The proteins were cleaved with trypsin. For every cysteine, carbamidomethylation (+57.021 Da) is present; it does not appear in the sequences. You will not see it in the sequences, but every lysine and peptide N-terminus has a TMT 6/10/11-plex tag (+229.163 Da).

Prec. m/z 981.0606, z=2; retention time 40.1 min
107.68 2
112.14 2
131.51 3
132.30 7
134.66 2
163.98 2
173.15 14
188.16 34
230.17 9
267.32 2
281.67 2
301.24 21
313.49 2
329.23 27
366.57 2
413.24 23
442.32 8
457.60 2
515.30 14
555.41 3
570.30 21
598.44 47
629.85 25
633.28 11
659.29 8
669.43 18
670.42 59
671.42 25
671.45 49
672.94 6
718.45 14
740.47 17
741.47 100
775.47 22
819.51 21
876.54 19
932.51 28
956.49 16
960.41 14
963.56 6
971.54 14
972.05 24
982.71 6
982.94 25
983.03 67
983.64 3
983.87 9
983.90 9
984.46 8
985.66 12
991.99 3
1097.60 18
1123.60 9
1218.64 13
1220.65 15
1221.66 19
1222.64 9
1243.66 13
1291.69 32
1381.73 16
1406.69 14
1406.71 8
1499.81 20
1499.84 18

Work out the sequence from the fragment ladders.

Precursor (2+) at m/z 981.0606: neutral mass 1960.107 Da.

From the C-terminus, the y series, with water plus one proton (19.018) as its origin:
y? 718.45: +699.43 = residues not identified by this step
y? 819.51: +101.06 = T
y? 876.54: +57.03 = G
y? 963.56: +87.02 = S
y? 1123.60: +160.04 = C(+57.02)
y? 1220.65: +97.05 = P
y? 1291.69: +71.04 = A
y? 1406.71: +115.02 = D
The gap from the last y ion to the whole peptide (MH+) is 554.40, which corresponds to residues not identified by this step

b ladder, read from the N-terminal end, beginning with a proton (1.007):
b1 329.23: +328.22 = V with the terminal +229.16
b2 442.32: +113.09 = L/I
b3 555.41: +113.09 = L/I
b4 670.42: +115.01 = D
b5 741.47: +71.05 = A
b? 1243.66: +502.19 = residues not identified by this step
Last b -> MH+ - H2O (whole peptide): 699.44 = residues not identified by this step

What the steps support is VLLDAPCSGT{699.43}; they leave the rest open. I and L are not distinguished.

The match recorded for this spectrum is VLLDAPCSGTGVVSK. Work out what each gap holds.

Gap 699.43 -> GVVSK[+229.1629] (699.448)
The whole peptide comes to 1960.107 Da, against 1960.107 measured.

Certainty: high
Fragment ions:
a1: 301.24
b1: 329.23
int(LLDA): 413.24
b2: 442.32
b3: 555.41
b4: 670.42
y5: 718.45
b5: 741.47
y6: 819.51
y7: 876.54
y8: 963.56
parent-18^2+: 972.05
y9: 1123.60
y10: 1220.65
b10: 1243.66
y11: 1291.69
b12-18: 1381.73
y12: 1406.71